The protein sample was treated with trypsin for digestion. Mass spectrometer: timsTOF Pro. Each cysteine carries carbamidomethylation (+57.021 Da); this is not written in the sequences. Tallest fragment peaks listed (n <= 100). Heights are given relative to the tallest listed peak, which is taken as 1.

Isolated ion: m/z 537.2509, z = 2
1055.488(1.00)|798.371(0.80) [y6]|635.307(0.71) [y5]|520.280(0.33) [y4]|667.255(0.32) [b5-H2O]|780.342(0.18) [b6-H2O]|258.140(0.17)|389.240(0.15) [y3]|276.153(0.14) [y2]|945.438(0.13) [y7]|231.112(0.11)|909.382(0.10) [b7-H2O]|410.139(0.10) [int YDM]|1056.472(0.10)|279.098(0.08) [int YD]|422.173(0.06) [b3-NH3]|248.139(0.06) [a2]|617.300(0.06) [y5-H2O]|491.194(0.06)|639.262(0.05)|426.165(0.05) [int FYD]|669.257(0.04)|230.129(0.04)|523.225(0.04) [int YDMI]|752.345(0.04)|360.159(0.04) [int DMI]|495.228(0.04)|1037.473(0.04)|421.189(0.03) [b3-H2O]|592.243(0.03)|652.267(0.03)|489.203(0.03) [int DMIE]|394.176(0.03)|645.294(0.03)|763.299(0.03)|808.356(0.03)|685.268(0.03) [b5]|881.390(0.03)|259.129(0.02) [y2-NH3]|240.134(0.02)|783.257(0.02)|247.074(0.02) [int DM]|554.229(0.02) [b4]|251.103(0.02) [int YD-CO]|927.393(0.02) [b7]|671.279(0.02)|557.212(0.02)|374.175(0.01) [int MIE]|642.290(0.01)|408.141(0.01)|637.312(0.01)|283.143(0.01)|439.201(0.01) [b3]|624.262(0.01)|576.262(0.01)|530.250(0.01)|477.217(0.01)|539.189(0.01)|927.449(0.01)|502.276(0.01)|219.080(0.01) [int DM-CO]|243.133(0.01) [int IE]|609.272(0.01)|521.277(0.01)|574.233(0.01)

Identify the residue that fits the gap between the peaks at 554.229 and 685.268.
Subtraction gives 131.039, which matches the residue mass of methionine (M) (131.040).

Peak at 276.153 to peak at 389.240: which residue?
The residue matching the gap of 113.087 is leucine or isoleucine (L/I), residue mass 113.084.

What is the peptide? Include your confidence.
QFYDMIEK, confident, 99%

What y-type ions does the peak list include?
y2, y3, y4, y5, y6 and y7.